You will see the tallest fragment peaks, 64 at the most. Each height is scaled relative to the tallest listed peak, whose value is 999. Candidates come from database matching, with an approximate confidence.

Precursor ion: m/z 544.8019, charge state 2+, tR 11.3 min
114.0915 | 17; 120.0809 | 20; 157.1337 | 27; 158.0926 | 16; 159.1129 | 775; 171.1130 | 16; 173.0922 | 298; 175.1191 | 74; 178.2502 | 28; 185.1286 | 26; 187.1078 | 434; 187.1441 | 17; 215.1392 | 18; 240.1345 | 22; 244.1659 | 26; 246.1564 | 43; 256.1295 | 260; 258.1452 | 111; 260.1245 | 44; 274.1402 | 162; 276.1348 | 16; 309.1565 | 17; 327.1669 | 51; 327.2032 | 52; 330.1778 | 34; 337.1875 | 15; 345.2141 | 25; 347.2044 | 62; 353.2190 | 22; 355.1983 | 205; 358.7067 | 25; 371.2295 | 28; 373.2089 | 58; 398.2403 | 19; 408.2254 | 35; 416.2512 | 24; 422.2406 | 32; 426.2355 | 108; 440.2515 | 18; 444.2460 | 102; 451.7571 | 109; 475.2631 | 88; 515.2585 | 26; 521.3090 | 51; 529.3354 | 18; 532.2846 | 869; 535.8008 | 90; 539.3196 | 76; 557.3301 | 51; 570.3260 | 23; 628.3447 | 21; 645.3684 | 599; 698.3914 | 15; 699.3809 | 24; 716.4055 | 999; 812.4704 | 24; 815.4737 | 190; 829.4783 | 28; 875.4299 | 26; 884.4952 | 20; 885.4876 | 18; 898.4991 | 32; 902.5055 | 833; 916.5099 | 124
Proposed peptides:
* SVSVALGQTAR (prob. 0.90)
Chemical formula: C45H81N15O16 | Explained intensity: 90% | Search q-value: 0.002 | Measured neutral mass: 1087.589 Da | Termini: one end was not made by the enzyme | Order not shown by the fragments: S1-V2
Marked peaks:
ion	m/z
internal-AL-CO	157.1337
y1-NH3	158.0926
a2	159.1129
internal-VA	171.1130
internal-TA	173.0922
y1	175.1191
internal-AL	185.1286
b2	187.1078
internal-SVA-H2O	240.1345
y2	246.1564
b3-H2O	256.1295
internal-SVA	258.1452
b3	274.1402
y3-NH3	330.1778
a4	345.2141
y3	347.2044
b4-H2O	355.1983
y7++	358.7067
internal-SVAL	371.2295
b4	373.2089
a5	416.2512
b5-H2O	426.2355
b5	444.2460
y9++	451.7571
y4	475.2631
y5-NH3	515.2585
a6	529.3354
y5	532.2846
parent-H2O++	535.8008
b6-H2O	539.3196
b6	557.3301
y6-NH3	628.3447
y6	645.3684
y7-H2O	698.3914
y7-NH3	699.3809
y7	716.4055
y8	815.4737
y9-H2O	884.4952
y9-NH3	885.4876
y9	902.5055

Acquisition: Sampled organism(s): Homo sapiens. Digest: trypsin. Mass spectrometer: Orbitrap Fusion Lumos. Fragmentation method: HCD.